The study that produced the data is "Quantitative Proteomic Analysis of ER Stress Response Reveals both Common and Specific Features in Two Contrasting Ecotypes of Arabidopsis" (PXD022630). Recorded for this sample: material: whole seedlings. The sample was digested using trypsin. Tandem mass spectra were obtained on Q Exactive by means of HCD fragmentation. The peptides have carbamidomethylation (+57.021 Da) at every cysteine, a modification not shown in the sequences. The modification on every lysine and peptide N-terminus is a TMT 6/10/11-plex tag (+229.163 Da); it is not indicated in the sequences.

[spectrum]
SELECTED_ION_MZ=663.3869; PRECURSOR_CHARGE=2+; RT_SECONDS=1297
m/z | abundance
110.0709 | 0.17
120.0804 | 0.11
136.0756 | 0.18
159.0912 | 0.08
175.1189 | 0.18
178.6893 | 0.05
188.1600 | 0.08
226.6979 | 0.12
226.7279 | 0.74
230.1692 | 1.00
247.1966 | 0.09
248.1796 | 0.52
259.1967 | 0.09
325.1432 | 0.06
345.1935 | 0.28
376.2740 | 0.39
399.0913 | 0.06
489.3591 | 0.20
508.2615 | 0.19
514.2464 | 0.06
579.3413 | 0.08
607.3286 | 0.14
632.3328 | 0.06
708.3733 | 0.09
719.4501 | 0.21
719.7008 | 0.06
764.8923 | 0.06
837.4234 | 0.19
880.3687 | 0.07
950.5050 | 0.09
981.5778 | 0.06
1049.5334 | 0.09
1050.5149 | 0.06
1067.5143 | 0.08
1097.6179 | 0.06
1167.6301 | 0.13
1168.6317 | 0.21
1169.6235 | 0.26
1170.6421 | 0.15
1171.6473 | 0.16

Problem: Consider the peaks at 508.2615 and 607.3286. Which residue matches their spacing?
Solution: Delta = 99.0671; match: valine (V) (residue mass 99.0684).

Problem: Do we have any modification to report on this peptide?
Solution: No.

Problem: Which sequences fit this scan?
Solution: DYVTELK, very high, 99%

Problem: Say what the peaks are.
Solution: {"230.1692": "whole tag", "376.2740": "y(1)", "345.1935": "b(1)", "719.4501": "y(4)", "489.3591": "y(2)", "837.4234": "b(5)", "508.2615": "b(2)", "136.0756": "imm Y", "607.3286": "b(3)", "708.3733": "b(4)", "950.5050": "b(6)", "579.3413": "a(3)", "981.5778": "y(6)"}

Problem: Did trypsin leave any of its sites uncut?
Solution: Count: 0.

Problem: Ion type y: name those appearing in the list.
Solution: y1, y2, y4 and y6.